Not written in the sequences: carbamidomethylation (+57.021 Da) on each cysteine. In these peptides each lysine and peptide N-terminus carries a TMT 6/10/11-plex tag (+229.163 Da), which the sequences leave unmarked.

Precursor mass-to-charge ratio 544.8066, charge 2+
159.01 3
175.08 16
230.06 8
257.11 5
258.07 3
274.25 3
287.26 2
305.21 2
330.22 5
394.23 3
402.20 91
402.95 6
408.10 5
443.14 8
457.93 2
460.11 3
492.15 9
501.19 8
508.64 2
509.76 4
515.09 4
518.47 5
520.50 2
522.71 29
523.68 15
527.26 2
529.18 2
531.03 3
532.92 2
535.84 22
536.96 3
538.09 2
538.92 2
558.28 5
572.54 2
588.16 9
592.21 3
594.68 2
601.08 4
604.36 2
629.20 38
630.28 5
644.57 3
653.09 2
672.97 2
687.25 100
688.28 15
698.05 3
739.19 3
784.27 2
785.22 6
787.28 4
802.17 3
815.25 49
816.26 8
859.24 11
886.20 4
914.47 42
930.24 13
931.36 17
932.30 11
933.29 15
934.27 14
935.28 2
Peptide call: GDVGAWVR
Confidence in the match: 99%
Modifications: only the fixed ones | Chemical formula: C46[13C]4H78N13[15N]O13 | Precursor error: +0.8 ppm | Bond coverage: 7 of 7 | Protein match: Tubulin-specific chaperone D (Tbcd, Q8BYA0) | Precursor neutral mass: 1087.599 Da | Order not shown by the fragments: none
Fragment matches: y1 at 175.08 | y2 at 274.25 | y3 at 460.11 | y5 at 588.16 | y6 at 687.25 | y7 at 802.17 | b1 at 287.26 | b2 at 402.20 | b3 at 501.19 | b4 at 558.28 | b5 at 629.20 | b6 at 815.25 | b7 at 914.47 | y2-NH3 at 257.11 | y3-NH3 at 443.14 | y7-H2O at 784.27 | y7-NH3 at 785.22 | a6 at 787.28 | parent-H2O++ at 535.84 | imm W at 159.01 | b5 13C at 630.28 | y6 13C at 688.28 | b6 13C at 816.26

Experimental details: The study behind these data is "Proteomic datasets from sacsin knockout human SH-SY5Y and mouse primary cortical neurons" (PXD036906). The biological material was derived from Mus musculus. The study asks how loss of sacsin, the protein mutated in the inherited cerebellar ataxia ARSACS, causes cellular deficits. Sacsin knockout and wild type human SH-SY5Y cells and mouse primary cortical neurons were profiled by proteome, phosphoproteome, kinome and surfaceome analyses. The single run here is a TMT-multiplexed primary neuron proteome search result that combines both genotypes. Peptides were generated by digestion with trypsin. Tandem mass spectra were obtained by CID. The fragment scans are low resolution (about ±0.5 m/z).